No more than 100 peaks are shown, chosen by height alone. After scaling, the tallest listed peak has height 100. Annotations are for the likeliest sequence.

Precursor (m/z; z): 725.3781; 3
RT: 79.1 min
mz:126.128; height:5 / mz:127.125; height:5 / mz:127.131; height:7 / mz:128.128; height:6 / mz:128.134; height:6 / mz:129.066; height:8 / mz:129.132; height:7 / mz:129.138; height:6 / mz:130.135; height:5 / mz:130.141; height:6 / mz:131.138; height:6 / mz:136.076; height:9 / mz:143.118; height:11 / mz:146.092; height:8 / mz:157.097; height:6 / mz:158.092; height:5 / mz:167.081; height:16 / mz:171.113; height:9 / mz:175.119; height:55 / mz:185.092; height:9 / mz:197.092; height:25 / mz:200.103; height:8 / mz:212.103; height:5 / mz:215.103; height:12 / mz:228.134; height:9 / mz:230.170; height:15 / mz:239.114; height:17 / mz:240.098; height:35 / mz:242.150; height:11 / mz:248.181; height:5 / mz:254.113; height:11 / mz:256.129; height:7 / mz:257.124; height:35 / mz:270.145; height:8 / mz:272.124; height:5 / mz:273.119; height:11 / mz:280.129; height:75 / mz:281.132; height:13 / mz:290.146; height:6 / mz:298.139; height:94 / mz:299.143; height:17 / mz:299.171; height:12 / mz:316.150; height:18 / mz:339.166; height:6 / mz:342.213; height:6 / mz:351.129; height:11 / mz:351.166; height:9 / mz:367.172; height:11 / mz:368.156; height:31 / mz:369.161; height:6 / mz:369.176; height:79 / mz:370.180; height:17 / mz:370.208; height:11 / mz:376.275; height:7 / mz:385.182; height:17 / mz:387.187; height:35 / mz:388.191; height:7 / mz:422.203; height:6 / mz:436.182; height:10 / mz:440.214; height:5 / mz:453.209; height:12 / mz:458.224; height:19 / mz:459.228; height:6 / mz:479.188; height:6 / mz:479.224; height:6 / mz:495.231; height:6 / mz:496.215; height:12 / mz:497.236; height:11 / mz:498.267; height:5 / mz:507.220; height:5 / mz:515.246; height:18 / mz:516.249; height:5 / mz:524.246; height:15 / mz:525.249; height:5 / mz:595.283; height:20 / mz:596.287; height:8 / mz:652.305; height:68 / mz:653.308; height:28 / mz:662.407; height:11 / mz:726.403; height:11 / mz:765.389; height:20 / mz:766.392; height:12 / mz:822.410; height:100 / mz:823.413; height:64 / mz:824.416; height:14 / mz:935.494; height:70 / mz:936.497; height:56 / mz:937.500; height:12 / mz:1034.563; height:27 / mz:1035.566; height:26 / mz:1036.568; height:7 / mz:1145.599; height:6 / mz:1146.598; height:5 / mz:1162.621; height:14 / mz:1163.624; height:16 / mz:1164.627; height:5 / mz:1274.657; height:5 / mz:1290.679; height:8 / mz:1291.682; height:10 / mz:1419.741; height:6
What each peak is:
ion	m/z
reporter ion	126.128
reporter ion	127.125
reporter ion	127.131
reporter ion	128.128
reporter ion	128.134
internal AG	129.066
reporter ion	129.132
reporter ion	129.138
reporter ion	130.135
reporter ion	130.141
reporter ion	131.138
imm(Y)	136.076
internal GI-CO	143.118
y1-NH3	158.092
internal GI	171.113
y1	175.119
b2-H2O	197.092
internal AAG	200.103
b2	215.103
internal QV	228.134
internal IQ	242.150
y4-NH3(2+)	254.113
internal QQ	257.124
y2-NH3	273.119
y2	290.146
internal GIQ	299.171
b3	316.150
b4-H2O	369.176
b4-H2O iso1	370.180
internal IQQ	370.208
internal QQQ	385.182
b4	387.187
b4 iso1	388.191
y3-NH3	436.182
b5-H2O	440.214
y3	453.209
b5	458.224
b5 iso1	459.228
b6-H2O	497.236
internal IQQQ	498.267
y4-NH3	507.220
b6	515.246
b6 iso1	516.249
y4	524.246
y4 iso1	525.249
y5	595.283
y5 iso1	596.287
y6	652.305
y6 iso1	653.308
y7	765.389
y7 iso1	766.392
y8	822.410
y8 iso1	823.413
y8 iso2	824.416
y9	935.494
y9 iso1	936.497
y9 iso2	937.500
y10	1034.563
y10 iso1	1035.566
y10 iso2	1036.568
y11-NH3	1145.599
y11-NH3 iso1	1146.598
y11	1162.621
y11 iso1	1163.624
y11 iso2	1164.627
y12	1290.679
y12 iso1	1291.682
Suggested sequence: [Acetyl]-ATTAAGIQQQQVIGLGAAYDR
Chance of being right: 99%
Modified residues: acetylation on the N-terminus
Chemical formula: C93H152N28O32
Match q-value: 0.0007
Order not shown by the fragments: A1-T2, I7-Q9

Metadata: The sample originates from Drosophila melanogaster. Recorded for this sample: run type: fraction series; strain: w1118; material: thorax (skeletal muscle), male; mixed conditions: age 1 week and 8 weeks; fraction: 8. The peptides result from digestion with trypsin. The fragmentation method was HCD, and the measurements were made on Orbitrap Fusion.